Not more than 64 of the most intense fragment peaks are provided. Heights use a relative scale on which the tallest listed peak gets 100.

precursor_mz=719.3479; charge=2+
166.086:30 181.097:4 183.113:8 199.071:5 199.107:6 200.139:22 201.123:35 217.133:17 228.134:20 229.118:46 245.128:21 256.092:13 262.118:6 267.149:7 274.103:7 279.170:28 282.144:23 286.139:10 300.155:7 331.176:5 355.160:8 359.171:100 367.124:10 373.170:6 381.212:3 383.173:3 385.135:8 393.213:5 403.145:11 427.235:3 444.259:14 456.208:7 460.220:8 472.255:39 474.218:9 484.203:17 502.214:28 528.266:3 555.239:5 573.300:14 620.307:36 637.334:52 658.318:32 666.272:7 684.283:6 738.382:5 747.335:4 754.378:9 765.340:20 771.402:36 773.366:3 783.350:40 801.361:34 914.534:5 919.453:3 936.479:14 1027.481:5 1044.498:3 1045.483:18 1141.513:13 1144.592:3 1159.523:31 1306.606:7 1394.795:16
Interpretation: VEGSEPTTPFNLF 99%
Modified residues: none | Calculated monoisotopic mass: 1436.6824 Da | Explained intensity: 79% | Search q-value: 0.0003 | Species: Mus musculus | Precursor neutral mass: 1436.681 Da | Cleavage: one end was not made by the enzyme | Residues the ladder does not order: V1-E2, P6-T7, P9-F10
Annotation: internal PFN (359.171), y5 (637.334), b2 (229.118), b8-H2O (783.350), internal PFNL (472.255), y5-NH3 (620.307), a2 (201.123), b8 (801.361), internal PTTPFN (658.318), b11 (1159.523), y1 (166.086), b5 (502.214), y2 (279.170), internal PTT-H2O (282.144), internal NL-CO (200.139), internal PF (245.128), internal NL (228.134), b10 (1045.483), b5-H2O (484.203), internal PF-CO (217.133), y8 (936.479), b11-H2O (1141.513), internal EGS-H2O (256.092), internal EGSE (403.145), b3 (286.139), a5 (474.218), b4-H2O (355.160), internal TPFN (460.220), internal PTT (300.155), internal EGS (274.103), internal FN (262.118), internal PT (199.107), b4 (373.170), y3 (393.213), y6 (738.382), internal PT-H2O (181.097), y8-NH3 (919.453), a8 (773.366)

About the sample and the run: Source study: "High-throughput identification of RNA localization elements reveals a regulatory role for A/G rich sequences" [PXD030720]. Source species: Mus musculus. Experimental condition: material: RNA pull-down eluate from differentiated neuronal cell lysate; extract: desthiobiotinylated RNA affinity purification. Protease: trypsin. Instrument used: Q Exactive HF. These are deconvoluted peaks, so an ion of higher charge, the precursor included, can appear at its 1+ m/z.